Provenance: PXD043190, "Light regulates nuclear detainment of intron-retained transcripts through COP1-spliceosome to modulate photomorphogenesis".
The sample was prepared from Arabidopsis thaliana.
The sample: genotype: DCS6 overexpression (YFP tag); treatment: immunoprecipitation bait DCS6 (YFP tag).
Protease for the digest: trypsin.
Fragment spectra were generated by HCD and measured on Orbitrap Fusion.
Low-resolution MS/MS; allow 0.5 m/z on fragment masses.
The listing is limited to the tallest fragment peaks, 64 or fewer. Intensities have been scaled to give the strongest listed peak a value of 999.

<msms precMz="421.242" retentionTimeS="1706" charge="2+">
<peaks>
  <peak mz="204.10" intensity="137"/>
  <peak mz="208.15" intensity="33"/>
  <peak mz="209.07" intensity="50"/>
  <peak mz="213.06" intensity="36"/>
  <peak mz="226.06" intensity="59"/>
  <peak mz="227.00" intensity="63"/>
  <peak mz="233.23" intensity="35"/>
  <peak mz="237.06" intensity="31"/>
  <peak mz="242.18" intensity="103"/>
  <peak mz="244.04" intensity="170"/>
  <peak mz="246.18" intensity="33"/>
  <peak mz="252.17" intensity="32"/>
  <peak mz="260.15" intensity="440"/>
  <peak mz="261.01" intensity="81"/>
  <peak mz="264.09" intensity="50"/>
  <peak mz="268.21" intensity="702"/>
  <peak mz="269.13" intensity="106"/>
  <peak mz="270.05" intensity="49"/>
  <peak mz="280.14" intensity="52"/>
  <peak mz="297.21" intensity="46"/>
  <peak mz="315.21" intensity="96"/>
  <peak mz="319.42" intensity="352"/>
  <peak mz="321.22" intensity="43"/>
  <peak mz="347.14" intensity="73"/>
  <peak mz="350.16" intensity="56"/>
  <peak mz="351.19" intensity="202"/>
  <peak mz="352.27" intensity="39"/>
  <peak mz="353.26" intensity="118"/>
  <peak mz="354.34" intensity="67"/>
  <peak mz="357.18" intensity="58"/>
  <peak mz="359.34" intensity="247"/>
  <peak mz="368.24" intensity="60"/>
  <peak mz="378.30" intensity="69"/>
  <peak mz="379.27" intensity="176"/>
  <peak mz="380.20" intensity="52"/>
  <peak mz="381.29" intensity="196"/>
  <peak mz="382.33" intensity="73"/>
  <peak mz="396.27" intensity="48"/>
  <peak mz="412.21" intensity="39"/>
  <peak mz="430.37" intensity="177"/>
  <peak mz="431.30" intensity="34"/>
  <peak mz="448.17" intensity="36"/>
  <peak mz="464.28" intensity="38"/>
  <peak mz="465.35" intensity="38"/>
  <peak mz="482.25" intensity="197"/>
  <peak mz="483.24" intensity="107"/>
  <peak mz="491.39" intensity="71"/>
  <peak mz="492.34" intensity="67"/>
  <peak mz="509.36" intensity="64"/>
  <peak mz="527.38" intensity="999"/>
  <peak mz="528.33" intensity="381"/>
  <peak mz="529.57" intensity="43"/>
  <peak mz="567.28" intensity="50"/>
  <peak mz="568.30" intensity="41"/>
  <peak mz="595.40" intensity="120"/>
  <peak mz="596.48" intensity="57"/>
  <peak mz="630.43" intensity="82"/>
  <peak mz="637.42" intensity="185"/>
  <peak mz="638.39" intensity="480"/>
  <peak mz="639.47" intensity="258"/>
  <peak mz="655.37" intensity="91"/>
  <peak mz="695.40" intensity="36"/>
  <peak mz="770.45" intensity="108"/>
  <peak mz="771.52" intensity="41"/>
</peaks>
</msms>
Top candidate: ADQPAVLK
Assignment confidence: confident, 99%
Explained intensity: 35%
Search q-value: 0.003
Peptide ends: one end was not made by the enzyme
Stretches of unproven order: none
Ions assigned: 260.15 [y2], 359.34 [y3], 430.37 [y4], 527.38 [y5], 655.37 [y6], 770.45 [y7], 315.21 [b3], 695.40 [b7], 242.18 [y2-H2O], 297.21 [b3-H2O], 465.35 [b5-H2O], 431.30 [y4 13C], 528.33 [y5 13C], 771.52 [y7 13C]